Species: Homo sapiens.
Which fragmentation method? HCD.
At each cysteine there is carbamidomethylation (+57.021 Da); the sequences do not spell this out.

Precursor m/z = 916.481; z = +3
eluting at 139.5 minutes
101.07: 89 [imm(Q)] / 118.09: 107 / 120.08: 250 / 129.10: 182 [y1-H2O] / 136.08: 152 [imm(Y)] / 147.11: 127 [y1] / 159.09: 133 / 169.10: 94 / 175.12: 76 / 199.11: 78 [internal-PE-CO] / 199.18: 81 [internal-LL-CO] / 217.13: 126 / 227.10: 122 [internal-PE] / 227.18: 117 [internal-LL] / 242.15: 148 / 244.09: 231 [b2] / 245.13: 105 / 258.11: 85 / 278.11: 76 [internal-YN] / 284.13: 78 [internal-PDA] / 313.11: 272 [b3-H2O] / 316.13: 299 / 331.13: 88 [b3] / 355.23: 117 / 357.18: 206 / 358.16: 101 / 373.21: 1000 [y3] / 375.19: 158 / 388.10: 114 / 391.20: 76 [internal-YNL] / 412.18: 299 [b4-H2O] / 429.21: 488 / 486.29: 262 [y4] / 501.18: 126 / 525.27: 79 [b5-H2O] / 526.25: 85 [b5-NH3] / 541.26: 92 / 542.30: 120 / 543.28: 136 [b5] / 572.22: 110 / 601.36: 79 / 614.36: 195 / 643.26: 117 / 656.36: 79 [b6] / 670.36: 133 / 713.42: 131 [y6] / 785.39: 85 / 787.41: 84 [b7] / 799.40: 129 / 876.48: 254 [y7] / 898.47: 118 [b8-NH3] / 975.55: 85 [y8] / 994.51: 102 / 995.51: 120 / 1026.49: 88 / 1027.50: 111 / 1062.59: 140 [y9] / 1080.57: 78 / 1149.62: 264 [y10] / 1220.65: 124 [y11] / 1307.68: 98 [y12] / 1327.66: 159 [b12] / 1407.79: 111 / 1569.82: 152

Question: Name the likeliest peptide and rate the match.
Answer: DQSVLLMKPDAELSASSVYNLLPEK, probability 99%

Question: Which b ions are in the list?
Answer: b2, b3, b5, b6, b7 and b12.

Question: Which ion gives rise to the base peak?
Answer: The annotation at m/z 373.21 is y3, which stands for the last 3 residues (PEK), charge 1+.

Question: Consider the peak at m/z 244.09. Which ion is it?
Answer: m/z 244.09 represents b2, namely the first 2 residues (DQ), charge 1+.

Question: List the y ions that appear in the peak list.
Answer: y1, y3, y4, y6, y7, y8, y9, y10, y11 and y12.